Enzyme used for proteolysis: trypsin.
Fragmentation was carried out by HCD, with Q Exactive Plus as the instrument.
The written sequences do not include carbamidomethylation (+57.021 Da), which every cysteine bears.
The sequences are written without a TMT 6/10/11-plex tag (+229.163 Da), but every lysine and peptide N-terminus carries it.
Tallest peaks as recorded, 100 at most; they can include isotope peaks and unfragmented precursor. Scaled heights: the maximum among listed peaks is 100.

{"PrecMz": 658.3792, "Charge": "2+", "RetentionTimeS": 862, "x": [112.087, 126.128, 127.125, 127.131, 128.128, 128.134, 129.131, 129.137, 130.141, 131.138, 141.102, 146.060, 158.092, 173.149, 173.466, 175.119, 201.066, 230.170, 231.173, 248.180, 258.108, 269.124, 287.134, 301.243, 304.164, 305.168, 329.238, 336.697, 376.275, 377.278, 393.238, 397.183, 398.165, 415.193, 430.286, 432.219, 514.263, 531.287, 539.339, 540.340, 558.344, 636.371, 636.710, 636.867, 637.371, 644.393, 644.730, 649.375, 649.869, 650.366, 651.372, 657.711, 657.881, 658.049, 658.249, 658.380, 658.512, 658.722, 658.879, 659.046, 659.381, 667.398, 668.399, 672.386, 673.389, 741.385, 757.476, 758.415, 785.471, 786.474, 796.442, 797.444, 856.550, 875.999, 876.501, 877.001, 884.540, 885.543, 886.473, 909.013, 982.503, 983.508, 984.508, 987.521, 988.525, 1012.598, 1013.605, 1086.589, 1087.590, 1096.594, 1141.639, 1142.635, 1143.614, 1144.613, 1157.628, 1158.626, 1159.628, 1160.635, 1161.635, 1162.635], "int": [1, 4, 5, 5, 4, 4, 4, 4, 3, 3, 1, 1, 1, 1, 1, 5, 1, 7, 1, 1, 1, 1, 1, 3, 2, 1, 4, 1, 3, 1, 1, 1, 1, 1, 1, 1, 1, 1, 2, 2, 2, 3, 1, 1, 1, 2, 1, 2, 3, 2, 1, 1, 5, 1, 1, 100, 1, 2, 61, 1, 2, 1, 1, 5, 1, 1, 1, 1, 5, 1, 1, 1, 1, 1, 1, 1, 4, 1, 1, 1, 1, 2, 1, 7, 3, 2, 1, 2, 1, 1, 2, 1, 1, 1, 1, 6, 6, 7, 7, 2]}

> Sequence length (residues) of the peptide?
Its length is 9 residues.

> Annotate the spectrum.
imm(R-NH3)	112.087
reporter ion	126.128
reporter ion	127.125
reporter ion	127.131
reporter ion	128.128
reporter ion	128.134
reporter ion	129.131
reporter ion	129.137
reporter ion	130.141
reporter ion	131.138
y1-NH3	158.092
y1	175.119
cleaved tag	230.170
cleaved tag M+1	231.173
int. QE	258.108
y2-NH3	287.134
a1	301.243
y2	304.164
y2 M+1	305.168
b1	329.238
y3-NH3	415.193
b2	430.286
y3	432.219
y4-NH3	514.263
y4	531.287
b3	558.344
a4	644.393
prec-H2O++	649.375
prec-NH3++	649.869
prec-NH3++ M+1	650.366
prec++	658.380
prec++ M+1	658.879
prec++ M+2	659.381
b4	672.386
b4 M+1	673.389
y6-NH3	741.385
a5	757.476
y6	758.415
b5	785.471
b5 M+1	786.474
b6	884.540
b6 M+1	885.543
y7	886.473
y8	987.521
y8 M+1	988.525
b7	1012.598
b7 M+1	1013.605
b8	1141.639
b8 M+1	1142.635

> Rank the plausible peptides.
VTQNLVQER
Conf.: 99%
Other candidates: -

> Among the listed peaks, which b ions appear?
b1, b2, b3, b4, b5, b6, b7 and b8.